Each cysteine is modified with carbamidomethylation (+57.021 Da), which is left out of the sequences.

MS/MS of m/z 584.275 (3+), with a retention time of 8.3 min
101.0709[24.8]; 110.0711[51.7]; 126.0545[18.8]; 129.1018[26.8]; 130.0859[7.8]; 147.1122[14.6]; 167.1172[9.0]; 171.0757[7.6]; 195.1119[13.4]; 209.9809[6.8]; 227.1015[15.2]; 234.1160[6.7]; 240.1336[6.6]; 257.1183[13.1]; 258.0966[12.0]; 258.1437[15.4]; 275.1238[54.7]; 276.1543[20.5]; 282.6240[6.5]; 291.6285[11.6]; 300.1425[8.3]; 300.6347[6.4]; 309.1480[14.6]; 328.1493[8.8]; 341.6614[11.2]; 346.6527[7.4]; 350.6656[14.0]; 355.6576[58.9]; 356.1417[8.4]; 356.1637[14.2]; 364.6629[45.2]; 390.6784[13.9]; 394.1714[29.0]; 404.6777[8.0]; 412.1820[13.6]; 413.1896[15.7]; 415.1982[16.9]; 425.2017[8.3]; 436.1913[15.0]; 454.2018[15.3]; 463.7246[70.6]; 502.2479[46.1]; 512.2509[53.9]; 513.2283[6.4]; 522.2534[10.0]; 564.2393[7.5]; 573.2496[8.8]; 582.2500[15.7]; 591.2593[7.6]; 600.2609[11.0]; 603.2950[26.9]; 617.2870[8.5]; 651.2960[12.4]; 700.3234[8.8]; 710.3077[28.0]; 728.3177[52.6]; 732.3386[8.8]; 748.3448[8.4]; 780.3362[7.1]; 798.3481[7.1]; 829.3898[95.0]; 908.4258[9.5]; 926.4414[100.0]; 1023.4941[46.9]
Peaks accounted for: 101.07 immonium Q, 110.07 immonium H, 129.10 y1-H2O, 130.09 y1-NH3, 147.11 y1, 167.12 int. PP-CO, 195.11 int. PP, 227.10 int. PE, 257.12 b4^2+, 258.14 y2-H2O, 275.12 b2, 276.15 y2, 291.63 b5-H2O^2+, 300.63 b5^2+, 328.15 int. PET, 355.66 b6-H2O^2+, 356.14 int. PEE, 364.66 b6^2+, 394.17 b3-H2O, 404.68 b7-NH3^2+, 412.18 b3, 413.19 b7^2+, 415.20 y7^2+, 425.20 int. PPET, 454.20 int. HTSQ, 463.72 y8^2+, 502.25 y4, 512.25 y9^2+, 513.23 b4, 522.25 int. PPPET, 582.25 b5-H2O, 600.26 b5, 603.30 y5, 651.30 int. PPETPE, 700.32 a6, 710.31 b6-H2O, 728.32 b6, 732.34 y6, 829.39 y7, 908.43 y8-H2O, 926.44 y8, 1023.49 y9
Likeliest peptide: HHHTSQPPPETPEEK
Certainty: near certain, 99%
Formula: C75H111N23O26; Monoisotopic mass: 1749.8071 Da; Protein: Death-associated protein 1-like (LOC116287174, A0A6P8GZT7); Order not fixed by the main ion series: P12-E13

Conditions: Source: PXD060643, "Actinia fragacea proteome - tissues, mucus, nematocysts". The sample was taken from Actinia fragacea. The sample: extract: SDT buffer protein extract, trypsin digest. Enzyme used for proteolysis: trypsin. Run on Q Exactive HF, fragmented with HCD.